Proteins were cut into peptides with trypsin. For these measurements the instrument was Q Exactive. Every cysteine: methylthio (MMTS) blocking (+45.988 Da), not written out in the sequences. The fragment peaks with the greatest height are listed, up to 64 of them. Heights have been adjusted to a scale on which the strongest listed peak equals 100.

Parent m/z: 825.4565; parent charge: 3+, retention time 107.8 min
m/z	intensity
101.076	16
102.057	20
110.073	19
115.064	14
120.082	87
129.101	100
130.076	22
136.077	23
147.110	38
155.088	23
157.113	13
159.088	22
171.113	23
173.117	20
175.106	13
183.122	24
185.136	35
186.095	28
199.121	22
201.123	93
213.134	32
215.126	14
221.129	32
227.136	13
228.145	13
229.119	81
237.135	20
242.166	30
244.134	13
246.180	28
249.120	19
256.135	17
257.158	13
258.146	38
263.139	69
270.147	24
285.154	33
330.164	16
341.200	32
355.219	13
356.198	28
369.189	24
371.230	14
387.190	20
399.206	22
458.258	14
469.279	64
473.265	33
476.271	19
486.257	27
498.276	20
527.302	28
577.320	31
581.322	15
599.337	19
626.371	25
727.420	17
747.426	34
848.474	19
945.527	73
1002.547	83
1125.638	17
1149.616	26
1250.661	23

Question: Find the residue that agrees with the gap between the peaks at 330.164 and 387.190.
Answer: gap=57.026; residue=glycine (G); residue mass=57.021

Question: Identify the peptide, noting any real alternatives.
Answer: VETGVIKPGMLVTFGPTGLTTEVK
Chance of being right: 99%

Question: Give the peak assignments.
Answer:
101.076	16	?
102.057	20	?
110.073	19	?
115.064	14	?
120.082	87	immonium F
129.101	100	y1-H2O
130.076	22	?
136.077	23	?
147.110	38	y1
155.088	23	?
157.113	13	?
159.088	22	?
171.113	23	internal GL
173.117	20	?
175.106	13	?
183.122	24	?
185.136	35	?
186.095	28	?
199.121	22	?
201.123	93	a2
213.134	32	?
215.126	14	?
221.129	32	?
227.136	13	?
228.145	13	?
229.119	81	b2
237.135	20	?
242.166	30	?
244.134	13	?
246.180	28	y2
249.120	19	?
256.135	17	?
257.158	13	?
258.146	38	internal TGV
263.139	69	?
270.147	24	?
285.154	33	?
330.164	16	b3
341.200	32	?
355.219	13	b7-H2O(2+)
356.198	28	?
369.189	24	?
371.230	14	internal TGVI
387.190	20	b4
399.206	22	internal PGML
458.258	14	y4-H2O
469.279	64	?
473.265	33	y9(2+)
476.271	19	y4
486.257	27	b5
498.276	20	internal PGMLV
527.302	28	?
577.320	31	y5
581.322	15	b6-H2O
599.337	19	b6
626.371	25	?
727.420	17	?
747.426	34	y7
848.474	19	y8
945.527	73	y9
1002.547	83	y10
1125.638	17	b11
1149.616	26	y11
1250.661	23	y12

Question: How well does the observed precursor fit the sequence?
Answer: Since the calculated m/z is 825.4573, the error works out to -1.0 ppm.

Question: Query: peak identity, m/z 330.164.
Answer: m/z 330.164, ion b3, the first 3 residues (VET), charge 1+.

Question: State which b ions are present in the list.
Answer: b2, b3, b4, b5, b6 and b11.